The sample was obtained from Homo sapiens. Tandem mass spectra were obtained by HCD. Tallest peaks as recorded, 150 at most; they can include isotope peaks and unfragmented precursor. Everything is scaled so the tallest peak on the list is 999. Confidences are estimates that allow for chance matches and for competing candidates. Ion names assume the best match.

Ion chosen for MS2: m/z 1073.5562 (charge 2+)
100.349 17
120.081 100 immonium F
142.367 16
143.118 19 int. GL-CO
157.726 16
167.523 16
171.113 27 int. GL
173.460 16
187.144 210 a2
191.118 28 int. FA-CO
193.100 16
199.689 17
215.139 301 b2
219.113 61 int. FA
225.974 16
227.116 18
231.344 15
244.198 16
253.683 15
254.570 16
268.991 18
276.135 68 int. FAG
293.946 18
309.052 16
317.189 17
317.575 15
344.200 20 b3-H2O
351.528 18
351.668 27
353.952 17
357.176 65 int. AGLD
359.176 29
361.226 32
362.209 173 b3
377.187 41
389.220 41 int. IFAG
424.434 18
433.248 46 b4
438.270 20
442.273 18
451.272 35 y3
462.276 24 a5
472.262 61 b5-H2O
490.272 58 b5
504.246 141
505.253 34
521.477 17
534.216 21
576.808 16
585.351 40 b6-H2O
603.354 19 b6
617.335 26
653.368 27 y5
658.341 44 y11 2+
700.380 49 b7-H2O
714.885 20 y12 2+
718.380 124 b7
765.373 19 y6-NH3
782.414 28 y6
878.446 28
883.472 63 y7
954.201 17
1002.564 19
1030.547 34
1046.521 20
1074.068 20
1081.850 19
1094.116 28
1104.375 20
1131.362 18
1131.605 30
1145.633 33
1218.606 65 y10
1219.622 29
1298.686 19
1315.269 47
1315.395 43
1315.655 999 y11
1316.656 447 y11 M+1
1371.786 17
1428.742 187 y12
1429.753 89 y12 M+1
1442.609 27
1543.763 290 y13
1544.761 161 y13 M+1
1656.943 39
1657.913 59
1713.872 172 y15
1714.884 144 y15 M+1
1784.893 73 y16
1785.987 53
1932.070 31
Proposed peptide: TIFAGLDLPSTFTETTLYR, very strong
Mass error: -0.7 ppm
Intensity explained: 76%
Backbone bonds with an ion: 12 of 18
Source protein: Thyroglobulin (TG, P01266)
Protein positions: 260-278
Species: Homo sapiens
Observed mass: 2145.098 Da
Order not fixed by the main ion series: T1-I2, S10-F12, L17-R19